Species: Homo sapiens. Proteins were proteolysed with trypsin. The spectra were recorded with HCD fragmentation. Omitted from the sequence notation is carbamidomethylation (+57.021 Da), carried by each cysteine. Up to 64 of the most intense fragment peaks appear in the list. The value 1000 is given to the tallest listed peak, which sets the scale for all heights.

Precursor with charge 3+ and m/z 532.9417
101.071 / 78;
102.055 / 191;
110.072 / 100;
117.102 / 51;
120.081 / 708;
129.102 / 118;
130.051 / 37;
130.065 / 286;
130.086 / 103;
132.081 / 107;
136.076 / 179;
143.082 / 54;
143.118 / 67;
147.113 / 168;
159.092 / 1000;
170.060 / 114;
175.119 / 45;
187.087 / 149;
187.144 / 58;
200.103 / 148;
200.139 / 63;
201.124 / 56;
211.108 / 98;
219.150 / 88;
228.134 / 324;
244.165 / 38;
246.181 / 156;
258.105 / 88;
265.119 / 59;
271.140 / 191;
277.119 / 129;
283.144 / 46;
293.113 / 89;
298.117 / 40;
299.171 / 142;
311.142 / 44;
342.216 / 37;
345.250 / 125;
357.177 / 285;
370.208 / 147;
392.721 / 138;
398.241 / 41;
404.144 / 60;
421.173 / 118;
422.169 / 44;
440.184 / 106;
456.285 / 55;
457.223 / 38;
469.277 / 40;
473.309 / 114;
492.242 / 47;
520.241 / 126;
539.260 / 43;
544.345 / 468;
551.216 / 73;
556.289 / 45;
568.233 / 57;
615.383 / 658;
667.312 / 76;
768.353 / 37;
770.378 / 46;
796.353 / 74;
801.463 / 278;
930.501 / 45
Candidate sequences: {"VQEYFEWAAQVVK": "99%"}
Formula: C76H109N17O21
Precursor mass error: +3.1 ppm
Bond coverage: 11 of 12
Neutral mass: 1595.803 Da
Stretches of unproven order: V1-Q2
Peak identities: 159.092 is W immonium; 120.081 is F immonium; 615.383 is y6; 544.345 is y5; 228.134 is b2; 357.177 is b3; 801.463 is y7; 271.140 is AAQ internal; 102.055 is E immonium; 136.076 is Y immonium; 147.113 is y1; 246.181 is y2; 200.103 is AQ internal; 370.208 is AAQV internal; 299.171 is AQV internal; 392.721 is y7-NH3 2+; 277.119 is FE internal; 520.241 is b4; 345.250 is y3; 421.173 is QEY internal; 129.102 is y1-H2O; 473.309 is y4; 440.184 is EYF internal; 130.086 is y1-NH3; 211.108 is b2-NH3; 293.113 is EY internal; 101.071 is Q immonium; 667.312 is b5; 796.353 is b6; 200.139 is a2; 265.119 is EY-CO internal; 456.285 is y4-NH3; 143.082 is AA internal; 492.242 is a4; 283.144 is YF-CO internal; 930.501 is y8; 422.169 is EYF-H2O internal; 311.142 is YF internal; 398.241 is AQVV internal; 457.223 is WAAQ internal; 768.353 is a6